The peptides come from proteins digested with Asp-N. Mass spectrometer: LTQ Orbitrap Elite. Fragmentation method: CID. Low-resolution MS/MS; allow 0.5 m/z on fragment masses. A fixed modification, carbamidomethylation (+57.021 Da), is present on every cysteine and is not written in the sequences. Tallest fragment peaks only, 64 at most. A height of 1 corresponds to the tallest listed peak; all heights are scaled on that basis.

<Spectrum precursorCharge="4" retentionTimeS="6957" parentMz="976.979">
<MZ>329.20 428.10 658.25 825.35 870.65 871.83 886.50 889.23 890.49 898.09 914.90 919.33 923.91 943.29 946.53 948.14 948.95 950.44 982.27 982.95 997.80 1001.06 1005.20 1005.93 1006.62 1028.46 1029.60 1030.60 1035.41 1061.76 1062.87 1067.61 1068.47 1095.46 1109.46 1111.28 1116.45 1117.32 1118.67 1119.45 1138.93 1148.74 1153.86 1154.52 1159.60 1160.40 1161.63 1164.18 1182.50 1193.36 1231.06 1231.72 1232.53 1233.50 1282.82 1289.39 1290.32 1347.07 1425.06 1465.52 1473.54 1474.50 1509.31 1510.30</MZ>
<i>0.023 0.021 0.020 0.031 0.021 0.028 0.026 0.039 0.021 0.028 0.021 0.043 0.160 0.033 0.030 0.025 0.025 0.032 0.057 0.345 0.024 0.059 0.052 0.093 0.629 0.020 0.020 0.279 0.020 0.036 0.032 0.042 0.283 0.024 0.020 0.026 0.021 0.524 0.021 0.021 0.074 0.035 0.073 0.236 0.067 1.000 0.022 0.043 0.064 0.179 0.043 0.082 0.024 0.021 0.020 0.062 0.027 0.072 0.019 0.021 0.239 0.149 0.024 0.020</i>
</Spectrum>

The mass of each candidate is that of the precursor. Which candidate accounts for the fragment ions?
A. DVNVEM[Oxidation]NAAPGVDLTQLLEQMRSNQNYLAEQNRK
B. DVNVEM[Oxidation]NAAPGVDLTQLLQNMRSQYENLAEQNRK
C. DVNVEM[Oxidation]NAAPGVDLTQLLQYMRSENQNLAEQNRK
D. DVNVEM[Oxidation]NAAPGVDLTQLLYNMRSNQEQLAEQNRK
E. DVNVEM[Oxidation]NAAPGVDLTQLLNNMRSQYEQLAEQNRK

Select E (DVNVEM[Oxidation]NAAPGVDLTQLLNNMRSQYEQLAEQNRK). In terms of matched b and y ions, the counts are 21 for A, 21 for B, 21 for C, 22 for D and 24 for E.

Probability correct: 0.99
Fragment matches:
948.14 → y15++
1061.76 → y17++
1289.39 → y21++
1473.54 → y25++
982.95 → y25+++
1117.32 → y29+++
1193.36 → y31+++
329.20 → b3
428.10 → b4
889.23 → b8
1005.93 → b19++
943.29 → b9-NH3